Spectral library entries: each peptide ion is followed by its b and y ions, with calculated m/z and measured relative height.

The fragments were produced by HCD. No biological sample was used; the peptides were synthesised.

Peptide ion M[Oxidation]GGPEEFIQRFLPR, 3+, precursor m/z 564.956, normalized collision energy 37
175.12[0.17] (y1)
205.06[0.45] (b2)
262.09[0.12] (b3)
266.67[0.01] (y4^2+)
272.17[0.23] (y2)
344.72[0.04] (y5^2+)
385.26[0.08] (y3)
408.75[0.10] (y6^2+)
465.29[0.16] (y7^2+)
532.32[0.14] (y4)
538.82[0.65] (y8^2+)
603.34[0.78] (y9^2+)
667.86[0.52] (y10^2+)
688.43[0.01] (y5)
716.39[1.00] (y11^2+)
744.90[0.53] (y12^2+)
773.41[0.62] (y13^2+)
816.48[0.02] (y6)

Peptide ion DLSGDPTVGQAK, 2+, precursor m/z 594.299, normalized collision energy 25
147.11[0.04] (y1)
218.15[0.05] (y2)
229.12[0.54] (b2)
316.15[0.20] (b3)
346.21[0.02] (y3)
350.70[0.20] (y7^2+)
373.17[0.04] (b4)
403.23[0.18] (y4)
408.22[0.03] (y8^2+)
480.24[0.20] (y10^2+)
488.20[0.23] (b5)
502.30[0.05] (y5)
536.79[0.03] (y11^2+)
603.35[0.04] (y6)
686.30[0.01] (b7)
700.40[1.00] (y7)
785.37[0.04] (b8)
815.43[0.14] (y8)
872.45[0.39] (y9)
959.48[0.83] (y10)
970.45[0.02] (b10)
1041.48[0.01] (b11)

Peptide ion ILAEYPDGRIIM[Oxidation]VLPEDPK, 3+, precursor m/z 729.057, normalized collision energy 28
147.11[0.07] (y1)
227.18[0.55] (b2)
244.17[1.00] (y2)
298.21[0.17] (b3)
359.19[0.02] (y3)
427.26[0.17] (b4)
585.29[0.21] (y5)
590.32[0.07] (b5)
692.39[0.16] (y12^2+)
694.87[0.03] (b12^2+)
698.37[0.05] (y6)
744.40[0.03] (b13^2+)
749.90[0.04] (y13^2+)
797.44[0.01] (y7)
798.43[0.91] (y14^2+)
879.96[0.38] (y15^2+)
944.48[0.26] (y8)
944.48[0.26] (y16^2+)
980.00[0.81] (y17^2+)
1015.52[0.03] (b9)
1036.54[0.08] (y18^2+)

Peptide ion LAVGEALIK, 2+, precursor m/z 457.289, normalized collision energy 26
147.11[0.07] (y1)
185.13[0.69] (b2)
260.20[0.04] (y2)
284.20[0.06] (b3)
341.22[0.01] (b4)
365.23[0.20] (y7^2+)
373.28[0.02] (y3)
400.75[0.01] (y8^2+)
444.32[0.05] (y4)
470.26[0.04] (b5)
541.30[0.02] (b6)
573.36[0.05] (y5)
630.38[0.61] (y6)
654.38[0.03] (b7)
729.45[1.00] (y7)
800.49[0.36] (y8)

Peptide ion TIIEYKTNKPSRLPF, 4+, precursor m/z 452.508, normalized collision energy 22
166.09[0.19] (y1)
215.14[0.10] (b2)
263.14[0.03] (y2)
358.71[0.03] (y6^2+)
450.92[0.08] (y11^3+)
493.94[0.02] (y12^3+)
530.30[0.03] (y9^2+)
531.63[1.00] (y13^3+)
569.33[0.15] (y14^3+)
594.35[0.02] (y10^2+)
594.83[0.02] (b10^2+)
675.88[0.08] (y11^2+)
716.41[0.04] (y6)
740.40[0.12] (y12^2+)